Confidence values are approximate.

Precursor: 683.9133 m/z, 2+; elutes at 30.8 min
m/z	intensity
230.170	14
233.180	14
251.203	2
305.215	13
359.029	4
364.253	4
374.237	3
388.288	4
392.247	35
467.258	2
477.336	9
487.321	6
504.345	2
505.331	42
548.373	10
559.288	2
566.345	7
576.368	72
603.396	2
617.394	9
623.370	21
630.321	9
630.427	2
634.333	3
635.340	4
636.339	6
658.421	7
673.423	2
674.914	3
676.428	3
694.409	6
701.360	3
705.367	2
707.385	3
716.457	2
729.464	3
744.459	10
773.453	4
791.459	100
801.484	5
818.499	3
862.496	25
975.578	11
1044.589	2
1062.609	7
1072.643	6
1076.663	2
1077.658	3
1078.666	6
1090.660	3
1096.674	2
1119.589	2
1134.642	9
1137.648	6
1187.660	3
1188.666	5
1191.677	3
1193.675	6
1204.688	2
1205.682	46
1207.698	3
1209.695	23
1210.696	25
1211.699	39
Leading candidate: [TMTpro]-SLAPAGK[TMTpro]D, 0.99
Modified residues: a TMTpro tag on the N-terminus and a TMTpro tag on K7
Chemical formula: C48[13C]14H105N11[15N]4O18
Calculated monoisotopic mass: 1365.8113 Da
Intensity explained: 57%
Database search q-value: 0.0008
Protein match: Pyrroline-5-carboxylate reductase 1, mitochondrial (PYCR1, P32322)
Position in protein: 312-319
Neutral mass: 1365.812 Da
Residues whose order the peaks leave open: none
Annotation: 566.345 [y2], 623.370 [y3], 694.409 [y4], 791.459 [y5], 862.496 [y6], 975.578 [y7], 392.247 [b1], 505.331 [b2], 576.368 [b3], 673.423 [b4], 744.459 [b5], 801.484 [b6], 617.394 [b7^2], 773.453 [y5-18], 487.321 [b2-18], 364.253 [a1], 477.336 [a2], 548.373 [a3], 674.914 [p-18^2], 658.421 [internal PAGK[TMTpro]], 305.215 [cleaved tag]

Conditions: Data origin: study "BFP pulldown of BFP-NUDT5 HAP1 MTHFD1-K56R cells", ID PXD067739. Sampled organism(s): Homo sapiens. The study looks for proteins that interact with NUDT5 by pulling down BFP-tagged NUDT5 from HAP1 cells carrying the MTHFD1 K56R mutation. Cells were grown in full IMDM, IMDM with dialysed FBS, or dialysed medium with adenosine; a catalytically inactive NUDT5 E112Q variant was also tested, and NUDT5 knockout cells served as control. Samples were in duplicate and multiplexed with TMT. Recorded for this sample: strain: HAP1; material: cells; genotype: MTHFD1 K56R; extract: BFP pulldown. Cleaved with trypsin. Spectra were recorded on Orbitrap Fusion Lumos using HCD fragmentation.